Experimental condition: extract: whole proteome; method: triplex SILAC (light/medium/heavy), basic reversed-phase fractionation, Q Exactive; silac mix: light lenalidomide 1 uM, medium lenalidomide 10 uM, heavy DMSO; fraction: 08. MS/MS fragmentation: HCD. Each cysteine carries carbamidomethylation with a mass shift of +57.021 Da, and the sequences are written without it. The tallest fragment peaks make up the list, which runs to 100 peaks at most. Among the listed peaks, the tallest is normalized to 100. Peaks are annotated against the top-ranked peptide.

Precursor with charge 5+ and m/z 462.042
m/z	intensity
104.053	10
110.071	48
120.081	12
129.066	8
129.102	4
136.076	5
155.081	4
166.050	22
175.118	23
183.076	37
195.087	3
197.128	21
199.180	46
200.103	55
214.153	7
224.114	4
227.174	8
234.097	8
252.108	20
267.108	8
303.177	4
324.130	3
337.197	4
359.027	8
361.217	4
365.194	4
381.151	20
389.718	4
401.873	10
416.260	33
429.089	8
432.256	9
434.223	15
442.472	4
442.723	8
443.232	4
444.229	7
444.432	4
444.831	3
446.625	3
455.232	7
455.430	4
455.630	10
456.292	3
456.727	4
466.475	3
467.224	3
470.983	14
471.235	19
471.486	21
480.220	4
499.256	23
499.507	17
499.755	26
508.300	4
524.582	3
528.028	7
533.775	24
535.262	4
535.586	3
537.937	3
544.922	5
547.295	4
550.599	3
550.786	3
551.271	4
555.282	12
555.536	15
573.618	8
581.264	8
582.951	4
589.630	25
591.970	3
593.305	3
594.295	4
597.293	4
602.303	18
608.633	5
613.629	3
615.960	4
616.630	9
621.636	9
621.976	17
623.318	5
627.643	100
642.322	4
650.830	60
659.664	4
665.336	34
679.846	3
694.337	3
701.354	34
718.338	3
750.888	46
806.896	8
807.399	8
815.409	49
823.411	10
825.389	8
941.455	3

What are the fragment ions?
y1 +R = 175.12, y3 +SV = 361.22, y4 +A = 432.26, y7 +PYM = 823.41, y9++ +SR = 533.78, y10++ +H = 602.30, y10+++ = 401.87, y11++ +P = 650.83, y11+++ = 434.22, y12++ +T = 701.35, y13++ +V = 750.89, y14++ +E = 815.41, y15+++ +H = 589.63, y16+++ +G = 608.63, y17+++ +G = 627.64, y18+++ +I = 665.34, b2 +AQ = 200.10, b13+++ = 443.23, y11-NH3++ = 642.32, y14-NH3++ = 806.90, b2-NH3 = 183.08, GH internal = 195.09, II-CO internal = 199.18, II internal = 227.17, GGH internal = 252.11, HE internal = 267.11, GHE internal = 324.13, IGGH internal = 365.19, GGHE internal = 381.15, HEVT internal = 467.22, immonium M = 104.05, immonium H = 110.07, immonium Y = 136.08, y14-NH3++ M+1 = 807.40

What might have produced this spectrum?
AQIIGGHEVTPHSRPYMASVR (prob. 0.99)

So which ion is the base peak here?
The ion y17+++ accounts for m/z 627.643: the last 17 residues (GGHEVTPHSRPYMASVR), charge 3+.

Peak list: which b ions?
b2 and b13.

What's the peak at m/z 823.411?
Identity of m/z 823.411: y7 - the last 7 residues (PYMASVR), charge 1+.

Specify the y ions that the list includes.
y1, y3, y4, y7, y9, y10, y11, y12, y13, y14, y15, y16, y17 and y18.